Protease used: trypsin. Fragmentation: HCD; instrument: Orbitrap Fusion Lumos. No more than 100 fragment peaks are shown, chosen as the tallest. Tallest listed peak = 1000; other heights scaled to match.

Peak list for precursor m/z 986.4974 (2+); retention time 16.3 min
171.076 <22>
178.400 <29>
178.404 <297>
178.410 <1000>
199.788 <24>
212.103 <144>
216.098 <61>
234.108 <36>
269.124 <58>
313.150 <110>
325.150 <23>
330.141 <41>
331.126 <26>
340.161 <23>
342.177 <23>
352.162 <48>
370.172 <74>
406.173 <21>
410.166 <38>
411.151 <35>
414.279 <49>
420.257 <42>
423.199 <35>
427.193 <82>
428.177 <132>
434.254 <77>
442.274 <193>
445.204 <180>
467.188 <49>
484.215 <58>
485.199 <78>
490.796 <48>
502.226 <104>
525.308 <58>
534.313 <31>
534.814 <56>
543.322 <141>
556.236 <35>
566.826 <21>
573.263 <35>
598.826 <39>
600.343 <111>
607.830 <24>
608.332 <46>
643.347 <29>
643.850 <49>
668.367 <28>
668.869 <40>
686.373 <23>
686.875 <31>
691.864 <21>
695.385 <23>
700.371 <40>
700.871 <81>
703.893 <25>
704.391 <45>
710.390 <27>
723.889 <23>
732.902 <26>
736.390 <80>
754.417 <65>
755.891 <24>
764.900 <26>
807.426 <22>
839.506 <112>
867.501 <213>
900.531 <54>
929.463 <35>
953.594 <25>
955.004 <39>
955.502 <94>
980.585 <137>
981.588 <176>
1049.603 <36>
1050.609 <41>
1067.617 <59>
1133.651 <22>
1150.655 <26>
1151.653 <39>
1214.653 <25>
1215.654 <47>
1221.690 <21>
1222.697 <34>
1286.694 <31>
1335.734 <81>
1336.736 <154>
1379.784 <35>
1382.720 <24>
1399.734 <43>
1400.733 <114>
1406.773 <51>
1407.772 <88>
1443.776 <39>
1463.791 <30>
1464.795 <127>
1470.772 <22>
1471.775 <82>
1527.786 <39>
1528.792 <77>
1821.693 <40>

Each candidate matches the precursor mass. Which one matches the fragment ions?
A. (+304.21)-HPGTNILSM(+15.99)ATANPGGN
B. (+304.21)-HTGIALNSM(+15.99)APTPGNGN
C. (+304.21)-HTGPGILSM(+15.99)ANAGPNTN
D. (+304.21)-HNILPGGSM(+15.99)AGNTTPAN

C. Matches (b and y ions) = 2 for A, 3 for B, 19 for C and 1 for D.

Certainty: 99%
Matched peaks:
GPG internal: 212.103
y2-H2O: 216.098
y2: 234.108
GPN internal: 269.124
PNT internal: 313.150
y3-H2O: 330.141
y3-NH3: 331.126
NAGP internal: 340.161
GPNT internal: 370.172
a1: 414.279
y4-H2O: 427.193
y4-NH3: 428.177
b1: 442.274
y4: 445.204
y5-H2O: 484.215
y5-NH3: 485.199
y5: 502.226
b2-H2O: 525.308
b8++: 534.313
b2: 543.322
y6-NH3: 556.236
y6: 573.263
b9-H2O++: 598.826
b3: 600.343
b9++: 607.830
b10++: 643.347
b11++: 700.371
b5: 754.417
b13-NH3++: 755.891
a6: 839.506
b6: 867.501
b7: 980.585
b8-H2O: 1049.603
b8-H2O 13C: 1050.609
b8: 1067.617
b9-CH4SO: 1150.655
b9: 1214.653
b10-CH4SO: 1221.690
b11-CH4SO: 1335.734
b11: 1399.734
b12-CH4SO: 1406.773
b13-CH4SO: 1463.791
b12: 1470.772
b13: 1527.786